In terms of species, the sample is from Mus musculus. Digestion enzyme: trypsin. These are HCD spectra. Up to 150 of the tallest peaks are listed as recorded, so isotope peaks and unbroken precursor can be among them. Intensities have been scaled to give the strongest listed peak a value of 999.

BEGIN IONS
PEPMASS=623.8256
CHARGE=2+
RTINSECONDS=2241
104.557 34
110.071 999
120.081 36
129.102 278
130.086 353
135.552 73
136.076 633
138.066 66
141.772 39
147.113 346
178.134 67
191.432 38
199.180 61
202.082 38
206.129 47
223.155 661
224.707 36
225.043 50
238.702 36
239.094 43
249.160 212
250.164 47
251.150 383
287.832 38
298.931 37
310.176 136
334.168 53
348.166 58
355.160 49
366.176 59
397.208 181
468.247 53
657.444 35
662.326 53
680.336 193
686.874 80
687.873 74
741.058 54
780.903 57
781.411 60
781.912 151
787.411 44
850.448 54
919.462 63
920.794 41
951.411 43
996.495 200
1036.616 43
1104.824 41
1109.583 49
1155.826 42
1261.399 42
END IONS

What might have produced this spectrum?
HLDLSNVASYK
How sure: 99%
Could also be: nothing close

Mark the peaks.
Imm-H at 110.07, y1-H2O at 129.10, y1-NH3 at 130.09, Imm-Y at 136.08, y1 at 147.11, int(SN) at 202.08, a2 at 223.16, b2 at 251.15, y2 at 310.18, b3-H2O at 348.17, b3 at 366.18, y3 at 397.21, y4 at 468.25, b6-H2O at 662.33, b6 at 680.34, b8 at 850.45, b9-H2O at 919.46, y9 at 996.50, y10 at 1109.58

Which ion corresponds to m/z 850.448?
m/z 850.448 = b8; the first 8 residues (HLDLSNVA), charge 1+.

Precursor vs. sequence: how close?
We calculate m/z 623.8250, so the error is +1.0 ppm.

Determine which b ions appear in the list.
b2, b3, b6 and b8.